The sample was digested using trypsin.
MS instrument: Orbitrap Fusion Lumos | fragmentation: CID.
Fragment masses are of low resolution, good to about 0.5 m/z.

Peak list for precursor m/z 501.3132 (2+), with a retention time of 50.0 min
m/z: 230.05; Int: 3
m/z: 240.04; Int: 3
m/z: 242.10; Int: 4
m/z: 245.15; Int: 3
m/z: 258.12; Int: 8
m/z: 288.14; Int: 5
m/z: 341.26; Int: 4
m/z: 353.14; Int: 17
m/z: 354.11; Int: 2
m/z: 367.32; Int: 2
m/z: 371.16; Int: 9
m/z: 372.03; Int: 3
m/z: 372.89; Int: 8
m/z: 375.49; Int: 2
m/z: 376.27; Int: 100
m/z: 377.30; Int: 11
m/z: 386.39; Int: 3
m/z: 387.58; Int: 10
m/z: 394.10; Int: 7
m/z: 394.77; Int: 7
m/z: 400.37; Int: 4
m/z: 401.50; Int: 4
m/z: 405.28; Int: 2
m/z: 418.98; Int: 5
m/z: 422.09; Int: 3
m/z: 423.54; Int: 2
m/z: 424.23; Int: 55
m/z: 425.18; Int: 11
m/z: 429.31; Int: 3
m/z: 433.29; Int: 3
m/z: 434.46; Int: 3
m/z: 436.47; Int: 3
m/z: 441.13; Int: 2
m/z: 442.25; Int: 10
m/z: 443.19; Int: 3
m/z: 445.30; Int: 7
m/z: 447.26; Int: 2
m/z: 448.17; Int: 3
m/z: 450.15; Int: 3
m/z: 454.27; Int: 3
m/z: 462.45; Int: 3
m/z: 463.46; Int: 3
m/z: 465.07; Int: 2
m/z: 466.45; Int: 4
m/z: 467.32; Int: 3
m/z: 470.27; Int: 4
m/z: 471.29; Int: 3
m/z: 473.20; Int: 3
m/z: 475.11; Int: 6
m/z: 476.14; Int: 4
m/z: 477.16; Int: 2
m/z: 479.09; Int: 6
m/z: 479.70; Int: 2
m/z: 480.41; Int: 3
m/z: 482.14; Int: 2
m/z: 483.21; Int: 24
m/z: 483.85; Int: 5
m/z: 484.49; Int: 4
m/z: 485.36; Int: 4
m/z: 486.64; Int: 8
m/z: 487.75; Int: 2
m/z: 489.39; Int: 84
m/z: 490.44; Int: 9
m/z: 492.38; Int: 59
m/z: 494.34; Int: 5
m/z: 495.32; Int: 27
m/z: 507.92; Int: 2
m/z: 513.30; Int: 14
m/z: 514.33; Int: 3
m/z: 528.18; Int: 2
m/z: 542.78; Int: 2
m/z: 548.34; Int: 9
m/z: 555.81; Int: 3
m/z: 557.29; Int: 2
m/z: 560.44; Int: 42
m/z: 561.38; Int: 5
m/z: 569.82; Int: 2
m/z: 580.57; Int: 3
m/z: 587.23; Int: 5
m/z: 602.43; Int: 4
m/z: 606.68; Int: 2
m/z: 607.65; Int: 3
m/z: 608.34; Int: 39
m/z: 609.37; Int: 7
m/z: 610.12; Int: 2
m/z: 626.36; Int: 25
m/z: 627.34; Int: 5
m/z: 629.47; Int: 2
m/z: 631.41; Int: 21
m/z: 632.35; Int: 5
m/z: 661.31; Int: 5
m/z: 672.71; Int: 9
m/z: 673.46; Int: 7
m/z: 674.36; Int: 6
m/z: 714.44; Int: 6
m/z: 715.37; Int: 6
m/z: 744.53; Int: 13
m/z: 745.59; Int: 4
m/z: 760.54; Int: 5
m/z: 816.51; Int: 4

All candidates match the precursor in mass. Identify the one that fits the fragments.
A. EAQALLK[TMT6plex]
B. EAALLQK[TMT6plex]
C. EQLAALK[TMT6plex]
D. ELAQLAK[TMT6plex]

Best fit: C

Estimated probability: 99%
Labelled peaks: 376.27 = y1; 489.39 = y2; 492.38 = p-H2O++; 424.23 = b4-H2O; 560.44 = y3; 608.34 = b6-H2O; 495.32 = b5-H2O; 626.36 = b6; 631.41 = y4; 353.14 = b3-H2O; 513.30 = b5; 744.53 = y5; 377.30 = y1 M+1; 442.25 = b4; 371.16 = b3; 490.44 = y2 M+1; 372.89 = y5++; 258.12 = b2; 561.38 = y3 M+1; 627.34 = b6 M+1; 632.35 = y4 M+1; 745.59 = y5 M+1; 514.33 = b5 M+1; 372.03 = b3 M+1; 443.19 = b4 M+1